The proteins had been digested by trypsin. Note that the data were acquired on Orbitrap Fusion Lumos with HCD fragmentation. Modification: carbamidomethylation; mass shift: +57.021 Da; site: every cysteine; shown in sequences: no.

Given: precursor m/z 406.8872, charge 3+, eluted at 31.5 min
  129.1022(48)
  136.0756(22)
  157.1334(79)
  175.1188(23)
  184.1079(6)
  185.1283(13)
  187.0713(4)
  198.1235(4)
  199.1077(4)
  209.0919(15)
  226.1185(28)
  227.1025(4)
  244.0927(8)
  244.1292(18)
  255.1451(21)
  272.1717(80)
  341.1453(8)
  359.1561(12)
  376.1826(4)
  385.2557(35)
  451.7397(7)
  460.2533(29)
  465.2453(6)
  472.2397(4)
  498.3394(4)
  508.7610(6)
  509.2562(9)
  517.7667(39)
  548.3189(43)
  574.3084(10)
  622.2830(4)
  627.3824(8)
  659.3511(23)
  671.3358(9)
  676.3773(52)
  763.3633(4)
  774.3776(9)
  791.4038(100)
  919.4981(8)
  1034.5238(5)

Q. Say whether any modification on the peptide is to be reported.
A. No.

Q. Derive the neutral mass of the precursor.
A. (m/z − 1.00728) × 3 = 1217.640 Da.

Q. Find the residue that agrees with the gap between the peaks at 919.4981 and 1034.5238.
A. With a residue mass of 115.0269, aspartate (D) matches the gap of 115.0257.

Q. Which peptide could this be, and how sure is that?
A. ALDKDQYLPR
Assignment confidence: 99%
Could also be: n/a

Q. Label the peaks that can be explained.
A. {"791.40": "y6", "272.17": "y2", "157.13": "a2", "676.38": "y5", "548.32": "y4", "517.77": "y8²⁺", "385.26": "y3", "460.25": "y7²⁺", "175.12": "y1", "659.35": "y5-NH3", "136.08": "imm(Y)", "255.15": "y2-NH3", "244.13": "DK internal", "185.13": "b2", "359.16": "DKD internal", "574.31": "y9²⁺", "774.38": "y6-NH3", "671.34": "b6", "509.26": "y8-NH3²⁺", "244.09": "DQ internal", "919.50": "y7", "451.74": "y7-NH3²⁺", "508.76": "y8-H2O²⁺", "1034.52": "y8", "472.24": "LDKD internal"}